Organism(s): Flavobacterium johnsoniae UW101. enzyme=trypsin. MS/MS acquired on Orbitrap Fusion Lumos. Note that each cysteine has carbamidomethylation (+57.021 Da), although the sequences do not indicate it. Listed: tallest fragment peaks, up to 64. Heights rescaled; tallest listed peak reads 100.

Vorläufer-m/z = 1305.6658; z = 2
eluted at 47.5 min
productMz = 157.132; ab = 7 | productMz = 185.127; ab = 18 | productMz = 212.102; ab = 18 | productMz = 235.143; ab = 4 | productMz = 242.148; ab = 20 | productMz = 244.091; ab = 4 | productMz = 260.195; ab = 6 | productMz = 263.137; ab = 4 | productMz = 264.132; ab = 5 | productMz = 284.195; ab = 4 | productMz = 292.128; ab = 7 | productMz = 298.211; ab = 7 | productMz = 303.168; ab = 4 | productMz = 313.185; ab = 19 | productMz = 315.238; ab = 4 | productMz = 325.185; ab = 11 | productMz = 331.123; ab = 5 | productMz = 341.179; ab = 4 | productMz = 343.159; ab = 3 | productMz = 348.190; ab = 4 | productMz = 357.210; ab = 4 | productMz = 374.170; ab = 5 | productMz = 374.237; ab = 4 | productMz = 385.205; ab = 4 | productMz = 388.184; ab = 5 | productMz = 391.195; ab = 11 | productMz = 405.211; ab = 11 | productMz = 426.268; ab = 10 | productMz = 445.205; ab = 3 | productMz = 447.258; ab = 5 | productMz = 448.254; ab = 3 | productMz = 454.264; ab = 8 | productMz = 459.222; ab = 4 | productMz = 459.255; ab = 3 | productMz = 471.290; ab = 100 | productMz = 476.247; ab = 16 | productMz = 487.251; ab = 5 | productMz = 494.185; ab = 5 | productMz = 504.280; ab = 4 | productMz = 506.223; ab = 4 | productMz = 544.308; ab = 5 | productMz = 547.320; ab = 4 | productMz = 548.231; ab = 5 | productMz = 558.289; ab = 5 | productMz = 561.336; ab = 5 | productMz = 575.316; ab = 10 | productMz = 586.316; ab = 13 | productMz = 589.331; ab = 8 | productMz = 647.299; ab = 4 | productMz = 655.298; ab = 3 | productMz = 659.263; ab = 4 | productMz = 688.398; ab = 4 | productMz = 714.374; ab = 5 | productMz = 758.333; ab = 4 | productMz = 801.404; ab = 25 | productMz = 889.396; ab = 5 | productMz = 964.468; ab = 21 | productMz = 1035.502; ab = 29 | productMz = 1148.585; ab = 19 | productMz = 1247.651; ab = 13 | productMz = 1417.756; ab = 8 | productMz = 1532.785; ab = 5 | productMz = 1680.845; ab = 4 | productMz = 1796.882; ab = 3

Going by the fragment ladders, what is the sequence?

Precursor m/z 1305.6658, charge 2+, neutral mass 2609.317 Da.

y fragments, read from the C-terminus, starting with one water and one proton (19.018):
y2 260.195: +241.177 = perhaps K + L/I (order unknown)
y3 374.237: +114.042 = N
y4 471.290: +97.053 = P
y5 586.316: +115.026 = D
y6 714.374: +128.058 = Q
y7 801.404: +87.030 = S
y8 964.468: +163.064 = Y
y9 1035.502: +71.034 = A
y10 1148.585: +113.083 = L/I
y11 1247.651: +99.066 = V
y13 1417.756: +170.105 = perhaps A + V, or G + L/I (order unknown)
y14 1532.785: +115.029 = D
What is left from the last y ion to MH+: 1077.54 = residues left unassigned

b series read N-terminus first; origin at a proton (1.007):
b2 185.127: +184.120 = perhaps A + L/I (order unknown)
b3 298.211: +113.084 = L/I
b4 426.268: +128.057 = Q
b5 589.331: +163.063 = Y
b6 688.398: +99.067 = V

Given the precursor mass, the b ion at 688.398 and the y ion at 1532.785 break bonds that are 390.15 apart: residues left unassigned

What the steps support is {184.120}LQYV{390.15}D{170.105}VLAYSQDPN{241.177}; they leave the rest open. L stands for leucine or isoleucine, which have the same mass.

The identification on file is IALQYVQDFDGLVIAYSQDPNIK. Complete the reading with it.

184.120 Da is IA, whose residues add up to 184.121.
390.15 Da is QDF, whose residues add up to 390.154.
170.105 Da is GL, whose residues add up to 170.106.
241.177 Da is IK, whose residues add up to 241.179.
Calculated mass 2609.338 Da; observed 2609.317 Da.

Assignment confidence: almost certain, 99%
Assigned peaks: 157.132 (a2+), 185.127 (b2+), 212.102 (int. PN), 235.143 (int. YV-CO), 242.148 (int. LQ), 244.091 (int. QD), 260.195 (y2+), 263.137 (int. YV), 264.132 (int. QY-CO), 284.195 (int. VIA), 292.128 (int. QY), 298.211 (b3+), 313.185 (int. ALQ), 325.185 (int. PNI), 331.123 (int. SQD), 343.159 (int. VQD), 348.190 (int. IAY), 357.210 (y3-NH3+), 374.237 (y3+), 385.205 (int. DGLV), 391.195 (int. QYV), 405.211 (int. LQY), 426.268 (b4+), 447.258 (int. VIAY), 454.264 (y4-NH3+), 471.290 (y4+), 476.247 (int. ALQY), 494.185 (int. YSQD), 504.280 (int. LQYV), 506.223 (int. YVQD), 561.336 (a5+), 586.316 (y5+), 589.331 (b5+), 688.398 (b6+), 714.374 (y6+), 801.404 (y7+), 964.468 (y8+), 1035.502 (y9+), 1148.585 (y10+), 1247.651 (y11+), 1417.756 (y13+), 1532.785 (y14+)